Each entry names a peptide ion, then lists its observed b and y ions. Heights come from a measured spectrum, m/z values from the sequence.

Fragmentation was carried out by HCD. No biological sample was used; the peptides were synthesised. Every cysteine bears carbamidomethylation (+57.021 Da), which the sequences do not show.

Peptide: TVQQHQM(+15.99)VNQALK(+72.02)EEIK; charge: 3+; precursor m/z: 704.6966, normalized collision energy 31
147.113 100 y1
201.123 77 b2
260.197 15 y2
329.182 14 b3
359.703 2 y5^2
361.683 15 b6^2
416.245 15 y6^2
435.200 8 b7^2
484.735 4 b8^2
515.793 6 y8^2
518.282 32 y4
541.756 3 b9^2
594.299 9 b5
605.785 22 b10^2
718.398 74 y5
722.358 9 b6
831.482 87 y6
862.425 5 b14^2
869.393 29 b7
892.454 14 y14^2
902.519 47 y7
968.462 26 b8
983.489 5 b16^2
1006.018 2 y16^2
1030.578 18 y8
1082.505 10 b9
1144.621 17 y9
1243.689 6 y10
1281.600 9 b11
1394.685 1 b12
1518.783 3 y12

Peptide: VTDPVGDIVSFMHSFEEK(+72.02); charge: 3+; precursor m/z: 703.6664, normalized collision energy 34
110.071 30 y1^2
201.123 79 b2
316.150 17 b3
348.177 41 y2
607.263 13 y9^2
624.288 21 y4
656.798 16 y10^2
711.320 46 y5
799.364 37 y13^2
848.378 82 y6
897.424 17 y15^2
979.419 44 y7
1126.487 16 y8
1213.519 100 y9
1312.588 55 y10
1597.720 34 y13

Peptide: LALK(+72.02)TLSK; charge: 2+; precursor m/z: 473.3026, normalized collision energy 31
147.113 17 y1
185.128 61 b2
234.145 19 y2
298.213 3 b3
324.700 1 y5^2
347.229 12 y3
381.242 37 y6^2
416.761 9 y7^2
448.277 27 y4
498.329 2 b4
599.376 3 b5
648.393 45 y5
761.477 100 y6
799.492 1 b7
832.514 55 y7

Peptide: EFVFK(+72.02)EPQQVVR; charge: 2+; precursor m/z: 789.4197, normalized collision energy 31
175.119 59 y1
274.187 3 y2
277.118 30 b2
373.256 6 y3
376.187 18 b3
475.237 8 b7^2
501.314 8 y4
523.255 7 b4
528.296 13 y8^2
651.364 6 y10^2
702.364 8 b11^2
723.371 1 b5
726.426 100 y6
852.414 5 b6
855.468 42 y7
1055.584 16 y8
1202.653 20 y9
1301.721 18 y10